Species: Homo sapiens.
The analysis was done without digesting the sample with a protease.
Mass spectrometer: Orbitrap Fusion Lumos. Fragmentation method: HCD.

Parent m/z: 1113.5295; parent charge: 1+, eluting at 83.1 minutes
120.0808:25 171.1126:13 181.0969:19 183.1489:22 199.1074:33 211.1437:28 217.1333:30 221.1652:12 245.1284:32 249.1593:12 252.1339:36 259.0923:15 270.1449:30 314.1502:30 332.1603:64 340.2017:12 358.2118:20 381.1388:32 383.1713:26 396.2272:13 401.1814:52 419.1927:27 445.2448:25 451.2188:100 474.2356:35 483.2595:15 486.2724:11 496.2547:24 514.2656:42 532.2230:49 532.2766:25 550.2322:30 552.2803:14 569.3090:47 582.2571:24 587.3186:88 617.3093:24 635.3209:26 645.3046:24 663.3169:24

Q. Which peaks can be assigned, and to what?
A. {"451.2188": "y4", "582.2571": "y5", "211.1437": "b2", "358.2118": "b3", "445.2448": "b4", "532.2766": "b5", "663.3169": "b6", "514.2656": "b5-H2O", "645.3046": "b6-H2O", "183.1489": "a2", "635.3209": "a6", "252.1339": "internal PTA-H2O", "270.1449": "internal PTA", "314.1502": "internal PFS-H2O", "332.1603": "internal PFS", "419.1927": "internal PFSS", "550.2322": "internal PFSSM", "120.0808": "Imm-F"}

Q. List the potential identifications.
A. LPFSSMPTAY (confidence 0.99)

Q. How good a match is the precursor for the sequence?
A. The calculated m/z is 1113.5285, so the error is +0.9 ppm.